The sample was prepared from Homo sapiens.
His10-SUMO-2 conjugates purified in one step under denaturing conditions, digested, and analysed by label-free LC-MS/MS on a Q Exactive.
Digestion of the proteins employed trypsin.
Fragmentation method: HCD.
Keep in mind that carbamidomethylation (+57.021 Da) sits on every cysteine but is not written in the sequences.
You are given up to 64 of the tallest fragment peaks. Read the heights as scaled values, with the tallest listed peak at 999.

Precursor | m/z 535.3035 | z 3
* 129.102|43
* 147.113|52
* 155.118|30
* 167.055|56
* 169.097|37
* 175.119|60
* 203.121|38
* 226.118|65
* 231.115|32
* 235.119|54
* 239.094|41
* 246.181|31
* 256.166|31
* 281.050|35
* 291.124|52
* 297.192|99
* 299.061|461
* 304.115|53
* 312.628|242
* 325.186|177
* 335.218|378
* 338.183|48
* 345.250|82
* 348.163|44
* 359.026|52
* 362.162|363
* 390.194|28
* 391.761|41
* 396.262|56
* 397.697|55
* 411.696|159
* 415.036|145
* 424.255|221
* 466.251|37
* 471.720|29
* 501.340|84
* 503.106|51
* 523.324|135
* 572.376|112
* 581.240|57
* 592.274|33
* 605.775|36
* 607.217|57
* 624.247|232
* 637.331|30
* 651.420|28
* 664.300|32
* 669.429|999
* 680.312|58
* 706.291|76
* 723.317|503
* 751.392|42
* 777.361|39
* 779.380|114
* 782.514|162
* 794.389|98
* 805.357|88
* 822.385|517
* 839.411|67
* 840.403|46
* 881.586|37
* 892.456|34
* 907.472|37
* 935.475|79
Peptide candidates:
1. (+43.01)-HRDGDVVLPAGVVVK, 99%
Elemental formula: C70H118N22O21
Monoisotopic mass: 1602.8842 Da
Intensity explained: 71%
Backbone bonds with an ion: 9 of 14
Protein: Smad nuclear-interacting protein 1 (SNIP1, Q8TAD8)
Position in protein: 16-30
Species: Homo sapiens
Observed mass: 1602.889 Da
Residues the ladder does not order: H1-D5, G11-V12
Peak identities:
m/z 147.11: y1
m/z 246.18: y2
m/z 345.25: y3
m/z 501.34: y5
m/z 572.38: y6
m/z 669.43: y7
m/z 335.22: y7 2+
m/z 782.51: y8
m/z 391.76: y8 2+
m/z 881.59: y9
m/z 624.25: b5
m/z 312.63: b5 2+
m/z 723.32: b6
m/z 362.16: b6 2+
m/z 822.39: b7
m/z 411.70: b7 2+
m/z 935.48: b8
m/z 129.10: y1-H2O
m/z 607.22: b5-NH3
m/z 304.12: b5-NH3 2+
m/z 706.29: b6-NH3
m/z 805.36: b7-NH3
m/z 794.39: a7
m/z 907.47: a8
m/z 169.10: internal PA
m/z 226.12: internal PAG
m/z 256.17: internal GVV
m/z 325.19: internal PAGV
m/z 424.26: internal PAGVV
m/z 523.32: internal PAGVVV